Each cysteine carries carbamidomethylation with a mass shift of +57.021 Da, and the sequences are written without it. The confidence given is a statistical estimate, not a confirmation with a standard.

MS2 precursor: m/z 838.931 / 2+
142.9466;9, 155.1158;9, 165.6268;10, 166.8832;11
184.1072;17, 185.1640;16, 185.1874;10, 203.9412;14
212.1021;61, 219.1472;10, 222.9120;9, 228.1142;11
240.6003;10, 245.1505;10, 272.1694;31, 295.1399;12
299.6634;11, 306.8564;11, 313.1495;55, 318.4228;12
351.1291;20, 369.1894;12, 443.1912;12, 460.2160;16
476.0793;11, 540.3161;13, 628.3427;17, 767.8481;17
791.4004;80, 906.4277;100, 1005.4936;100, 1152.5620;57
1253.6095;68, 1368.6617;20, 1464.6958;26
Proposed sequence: VLPNTFVDYIENPR
Reliability: firm
Formula: C77H117N19O23
Matched intensity: 74%
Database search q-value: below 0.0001
Source protein: Type 2A encapsulin shell protein SrpI-like domain-containing protein (Fjoh_4654, A5FAW8)
Taxon: Flavobacterium johnsoniae
Assigned peaks: 272.1694 = y_2; 628.3427 = y_5; 791.4004 = y_6; 906.4277 = y_7; 1005.4936 = y_8; 1152.5620 = y_9; 1253.6095 = y_10; 1464.6958 = y_12; 369.1894 = y_3-NH3; 185.1640 = a_2; 184.1072 = int PN-CO; 212.1021 = int PN; 295.1399 = int PNT-H2O; 313.1495 = int PNT; 460.2160 = int PNTF

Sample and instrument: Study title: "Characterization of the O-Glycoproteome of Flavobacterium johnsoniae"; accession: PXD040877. The origin of the sample is Flavobacterium johnsoniae UW101. Sample details: strain: UW101; material: soluble fraction; extract: SDS-PAGE gel bands, trypsin digest. Protease for the digest: trypsin. Which instrument? Orbitrap Fusion Lumos.